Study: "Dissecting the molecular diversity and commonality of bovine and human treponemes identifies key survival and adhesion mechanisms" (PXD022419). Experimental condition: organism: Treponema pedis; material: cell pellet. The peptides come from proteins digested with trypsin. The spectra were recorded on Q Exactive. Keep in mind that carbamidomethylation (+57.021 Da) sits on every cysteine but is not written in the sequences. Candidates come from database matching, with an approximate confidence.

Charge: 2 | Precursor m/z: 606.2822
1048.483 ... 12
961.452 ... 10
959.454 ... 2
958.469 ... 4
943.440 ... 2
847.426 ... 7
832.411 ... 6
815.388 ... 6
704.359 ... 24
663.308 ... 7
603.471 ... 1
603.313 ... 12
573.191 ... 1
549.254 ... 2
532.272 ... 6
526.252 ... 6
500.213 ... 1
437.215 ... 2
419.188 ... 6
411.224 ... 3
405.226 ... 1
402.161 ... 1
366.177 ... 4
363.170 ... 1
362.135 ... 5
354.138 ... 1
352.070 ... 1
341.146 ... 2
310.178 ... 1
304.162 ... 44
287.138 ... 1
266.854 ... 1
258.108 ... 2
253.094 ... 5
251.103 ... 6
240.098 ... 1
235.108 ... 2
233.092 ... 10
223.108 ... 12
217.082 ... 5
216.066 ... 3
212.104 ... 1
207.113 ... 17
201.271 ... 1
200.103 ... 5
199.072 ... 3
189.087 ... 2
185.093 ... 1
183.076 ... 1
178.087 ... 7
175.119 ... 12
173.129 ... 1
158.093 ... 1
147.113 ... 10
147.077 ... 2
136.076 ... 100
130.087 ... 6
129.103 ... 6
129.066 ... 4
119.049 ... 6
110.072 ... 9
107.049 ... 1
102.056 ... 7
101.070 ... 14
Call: YSEQTALDER
Confidence: secure
Molecular formula: C50H78N14O21 | Matched intensity: 69% | Bonds covered: 9 of 9 | Stretches of unproven order: none
Ions assigned: 101.070 -> Q immonium, 102.056 -> E immonium, 136.076 -> Y immonium, 158.093 -> y1-NH3, 175.119 -> y1, 189.087 -> SE-CO internal, 199.072 -> SE-H2O internal, 217.082 -> SE internal, 223.108 -> a2, 233.092 -> b2-H2O, 240.098 -> EQ-H2O internal, 251.103 -> b2, 258.108 -> EQ internal, 287.138 -> y2-NH3, 304.162 -> y2, 362.135 -> b3-H2O, 402.161 -> y3-NH3, 419.188 -> y3, 532.272 -> y4, 603.313 -> y5, 704.359 -> y6, 815.388 -> y7-NH3, 832.411 -> y7, 943.440 -> y8-H2O, 961.452 -> y8, 1048.483 -> y9
Another precursor seems to contribute: YAQALHDTYK [z=2] - 147.113 -> y1, 235.108 -> b2, 310.178 -> y2, 363.170 -> b3, 411.224 -> y3, 526.252 -> y4, 663.308 -> y5, 847.426 -> y7